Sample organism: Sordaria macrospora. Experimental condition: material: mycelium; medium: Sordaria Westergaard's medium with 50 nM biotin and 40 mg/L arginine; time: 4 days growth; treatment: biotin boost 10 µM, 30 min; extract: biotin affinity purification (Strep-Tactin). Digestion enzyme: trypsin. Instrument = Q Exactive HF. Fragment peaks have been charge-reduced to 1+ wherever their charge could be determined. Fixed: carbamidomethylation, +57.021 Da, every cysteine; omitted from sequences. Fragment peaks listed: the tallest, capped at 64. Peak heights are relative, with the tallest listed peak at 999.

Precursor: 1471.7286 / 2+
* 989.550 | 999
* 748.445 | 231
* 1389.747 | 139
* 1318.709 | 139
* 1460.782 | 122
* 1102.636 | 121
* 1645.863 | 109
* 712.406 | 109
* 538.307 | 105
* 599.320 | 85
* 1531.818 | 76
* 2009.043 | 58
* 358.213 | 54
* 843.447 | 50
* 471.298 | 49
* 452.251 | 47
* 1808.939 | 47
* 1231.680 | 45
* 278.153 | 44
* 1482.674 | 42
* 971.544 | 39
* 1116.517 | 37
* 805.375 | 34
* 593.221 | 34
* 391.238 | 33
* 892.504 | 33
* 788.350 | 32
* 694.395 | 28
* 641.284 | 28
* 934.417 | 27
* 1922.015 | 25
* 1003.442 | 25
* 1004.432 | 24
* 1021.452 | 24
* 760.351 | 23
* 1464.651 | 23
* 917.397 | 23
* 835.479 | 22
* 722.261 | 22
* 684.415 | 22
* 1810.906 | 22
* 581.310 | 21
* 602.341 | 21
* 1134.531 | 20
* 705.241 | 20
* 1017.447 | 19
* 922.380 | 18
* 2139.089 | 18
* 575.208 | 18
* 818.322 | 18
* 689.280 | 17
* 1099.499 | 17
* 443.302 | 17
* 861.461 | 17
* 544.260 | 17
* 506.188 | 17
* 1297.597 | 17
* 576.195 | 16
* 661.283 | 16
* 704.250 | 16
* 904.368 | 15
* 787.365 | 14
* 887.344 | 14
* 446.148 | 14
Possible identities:
- VLSEDNFESLYNAAASEIPGSPIFIMK, probability 99%
Modifications: none
Monoisotopic mass: 2941.4419 Da
Precursor mass error: +0.2 ppm
Bond coverage: 19 of 26
Taxon: Sordaria macrospora
Measured neutral mass: 2941.443 Da
Order taken from the database: V1-D5, N6-F7, P22-I23, M26-K27
Fragment assignments: 278.15 [y2], 391.24 [y3], 538.31 [y4], 748.45 [y6], 835.48 [y7], 892.50 [y8], 989.55 [y9], 1102.64 [y10], 1231.68 [y11], 1318.71 [y12], 1389.75 [y13], 1460.78 [y14], 1531.82 [y15], 1645.86 [y16], 1808.94 [y17], 1922.02 [y18], 2009.04 [y19], 544.26 [b5], 805.38 [b7], 934.42 [b8], 1021.45 [b9], 1134.53 [b10], 1297.60 [b11], 1482.67 [b13], 971.54 [y9-H2O], 641.28 [b6-NH3], 787.37 [b7-H2O], 788.35 [b7-NH3], 917.40 [b8-NH3], 1003.44 [b9-H2O], 1116.52 [b10-H2O], 358.21 [internal PIF], 452.25 [internal PGSPI], 471.30 [internal PIFI], 506.19 [internal EDNF], 599.32 [internal PGSPIF], 602.34 [internal PIFIM]